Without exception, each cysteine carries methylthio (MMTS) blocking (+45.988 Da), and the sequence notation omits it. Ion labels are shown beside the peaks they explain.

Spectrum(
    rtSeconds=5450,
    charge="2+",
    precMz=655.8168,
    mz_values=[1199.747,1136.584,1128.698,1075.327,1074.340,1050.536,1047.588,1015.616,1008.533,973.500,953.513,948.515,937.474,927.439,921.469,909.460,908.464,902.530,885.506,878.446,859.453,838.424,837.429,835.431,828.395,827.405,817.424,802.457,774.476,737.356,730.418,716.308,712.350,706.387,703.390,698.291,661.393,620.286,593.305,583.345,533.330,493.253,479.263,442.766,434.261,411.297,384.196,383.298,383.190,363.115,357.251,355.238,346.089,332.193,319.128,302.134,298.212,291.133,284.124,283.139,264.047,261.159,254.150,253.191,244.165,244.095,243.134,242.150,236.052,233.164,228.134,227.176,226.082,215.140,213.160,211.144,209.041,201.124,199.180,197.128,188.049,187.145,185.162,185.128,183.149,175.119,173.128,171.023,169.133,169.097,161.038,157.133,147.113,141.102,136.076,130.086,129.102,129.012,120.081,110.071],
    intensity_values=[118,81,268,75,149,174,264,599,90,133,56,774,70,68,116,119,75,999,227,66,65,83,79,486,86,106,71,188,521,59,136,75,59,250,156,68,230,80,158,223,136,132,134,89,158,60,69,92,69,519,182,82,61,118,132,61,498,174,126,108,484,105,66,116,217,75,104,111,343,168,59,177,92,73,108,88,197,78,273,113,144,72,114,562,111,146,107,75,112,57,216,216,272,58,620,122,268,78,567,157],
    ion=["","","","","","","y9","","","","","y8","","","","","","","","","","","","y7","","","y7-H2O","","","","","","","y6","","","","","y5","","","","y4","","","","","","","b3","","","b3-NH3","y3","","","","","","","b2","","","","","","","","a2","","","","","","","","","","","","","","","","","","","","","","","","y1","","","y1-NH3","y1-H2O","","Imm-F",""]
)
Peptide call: NCVIELNFGQK, 99%
PTMs: only the fixed ones
Elemental formula: C56H91N15O17S2
Theoretical neutral mass: 1309.6159 Da
Precursor error: +2.4 ppm
Share of listed intensity explained: 27%
From protein: Heterogeneous nuclear ribonucleoprotein U-like protein 2 (Hnrnpul2, A6HZV0)
Protein positions: 418-428
Organism: Rattus norvegicus
Neutral mass: 1309.619 Da

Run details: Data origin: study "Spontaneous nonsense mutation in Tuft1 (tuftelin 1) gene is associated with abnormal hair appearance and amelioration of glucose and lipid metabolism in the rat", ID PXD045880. Species: Rattus norvegicus. Sample details: strain: BXH6 recombinant inbred; material: liver; genotype: wild type. Protease used: trypsin. Fragmentation was carried out by HCD, with Orbitrap Exploris 480 as the instrument.